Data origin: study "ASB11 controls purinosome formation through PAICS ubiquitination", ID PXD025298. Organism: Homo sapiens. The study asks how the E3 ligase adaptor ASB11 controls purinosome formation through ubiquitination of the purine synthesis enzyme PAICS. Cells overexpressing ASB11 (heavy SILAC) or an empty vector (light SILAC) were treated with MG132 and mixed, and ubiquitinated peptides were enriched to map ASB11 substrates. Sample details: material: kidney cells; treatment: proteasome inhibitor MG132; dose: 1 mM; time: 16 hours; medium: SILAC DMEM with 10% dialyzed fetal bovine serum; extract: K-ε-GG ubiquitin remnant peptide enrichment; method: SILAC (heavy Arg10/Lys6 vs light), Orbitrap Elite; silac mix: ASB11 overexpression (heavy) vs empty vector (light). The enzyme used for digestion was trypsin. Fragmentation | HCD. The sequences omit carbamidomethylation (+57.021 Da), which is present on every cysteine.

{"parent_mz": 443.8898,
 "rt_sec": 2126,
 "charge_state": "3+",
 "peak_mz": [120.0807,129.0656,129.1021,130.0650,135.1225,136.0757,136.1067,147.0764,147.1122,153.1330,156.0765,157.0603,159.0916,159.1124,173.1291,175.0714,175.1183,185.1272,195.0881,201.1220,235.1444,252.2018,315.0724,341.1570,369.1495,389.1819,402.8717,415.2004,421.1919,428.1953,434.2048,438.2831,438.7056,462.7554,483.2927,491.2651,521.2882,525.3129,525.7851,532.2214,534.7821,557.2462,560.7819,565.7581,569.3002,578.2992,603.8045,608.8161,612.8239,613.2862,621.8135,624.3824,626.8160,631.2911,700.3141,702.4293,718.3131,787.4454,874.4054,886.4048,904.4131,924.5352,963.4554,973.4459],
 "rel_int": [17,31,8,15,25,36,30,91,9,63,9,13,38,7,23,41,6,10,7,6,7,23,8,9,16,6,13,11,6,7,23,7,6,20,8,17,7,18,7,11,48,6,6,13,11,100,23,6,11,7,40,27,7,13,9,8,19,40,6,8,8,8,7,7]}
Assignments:
| m/z | ion |
|---|---|
| 153.1330 | y1 +K[+6.0201] |
| 252.2018 | y2 +V |
| 438.2831 | y3 +W |
| 525.3129 | y4 +S |
| 624.3824 | y5 +V |
| 787.4454 | y6 +Y |
| 462.7554 | y7^2 +H |
| 491.2651 | y8^2 +G |
| 534.7821 | y9^2 +S |
| 578.2992 | y10^2 +S |
| 621.8135 | y11^2 +S |
| 175.0714 | b2 +SS |
| 135.1225 | y1-H2O |
| 136.1067 | y1-NH3 |
| 157.0603 | b2-H2O |
| 147.0764 | a2 |
| 195.0881 | internal-GH |
| 369.1495 | internal-SSGH |
| 136.0757 | immonium Y |
| 159.0916 | immonium W |
Hits:
1) SSSSGHYVSWVK[+6.0201] | 99%
Chemical formula: C53[13C]6H86N16O19; Precursor error: +1.4 ppm; Explained intensity: 61%; Backbone bonds with an ion: 11 of 11; Protein match: Ubiquitin carboxyl-terminal hydrolase 14 (USP14, P54578); Position in protein: 430-441; Organism: Homo sapiens; Stretches of unproven order: none